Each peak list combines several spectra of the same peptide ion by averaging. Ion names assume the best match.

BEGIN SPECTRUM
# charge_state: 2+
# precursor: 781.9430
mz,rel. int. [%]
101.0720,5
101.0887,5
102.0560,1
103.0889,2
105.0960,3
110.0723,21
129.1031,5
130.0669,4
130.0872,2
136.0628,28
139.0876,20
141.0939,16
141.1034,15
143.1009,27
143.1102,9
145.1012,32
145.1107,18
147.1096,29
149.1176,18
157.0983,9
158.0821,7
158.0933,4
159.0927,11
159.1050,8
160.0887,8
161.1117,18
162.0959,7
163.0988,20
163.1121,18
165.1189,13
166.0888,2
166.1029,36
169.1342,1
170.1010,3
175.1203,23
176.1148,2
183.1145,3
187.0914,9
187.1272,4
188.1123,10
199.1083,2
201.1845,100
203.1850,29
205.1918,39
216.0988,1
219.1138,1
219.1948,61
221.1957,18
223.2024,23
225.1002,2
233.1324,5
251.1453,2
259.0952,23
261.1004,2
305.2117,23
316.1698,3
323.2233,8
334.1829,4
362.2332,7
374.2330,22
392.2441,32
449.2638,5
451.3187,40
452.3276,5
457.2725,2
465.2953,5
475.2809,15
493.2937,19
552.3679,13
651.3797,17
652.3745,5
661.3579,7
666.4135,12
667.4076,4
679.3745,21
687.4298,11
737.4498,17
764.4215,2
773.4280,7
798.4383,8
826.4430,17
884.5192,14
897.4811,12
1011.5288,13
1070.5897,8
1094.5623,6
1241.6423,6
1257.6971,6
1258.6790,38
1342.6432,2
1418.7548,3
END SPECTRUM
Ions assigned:
451.3187,y(1) +K(itraq8)
552.3679,y(2) +T
666.4135,y(3) +N
737.4498,y(4) +A
884.5192,y(5) +F
1070.5897,y(6) +W
392.2441,b(1) +(itraq8)-S
493.2937,b(2) +T
679.3745,b(3) +W
826.4430,b(4) +F
897.4811,b(5) +A
1011.5288,b(6) +N
475.2809,b(2)-H2O
661.3579,b(3)-H2O
1094.5623,b(7)-H2O
465.2953,a(2)
651.3797,a(3)
798.4383,a(4)
773.4280,precursor-NH3^2
159.0927,imm. W
305.2117,tag ion
452.3276,y(1)+i
652.3745,a(3)+i
667.4076,y(3)+i
Proposed peptide: (itraq8)-STWFANTK(itraq8) 0.99
Calculated monoisotopic mass: 1561.8714 Da; Explained intensity: 27%; Cleavages seen: 7 of 7; Residues whose order the peaks leave open: none

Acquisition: Sampled organism(s): Escherichia coli. Method used for fragmentation: HCD.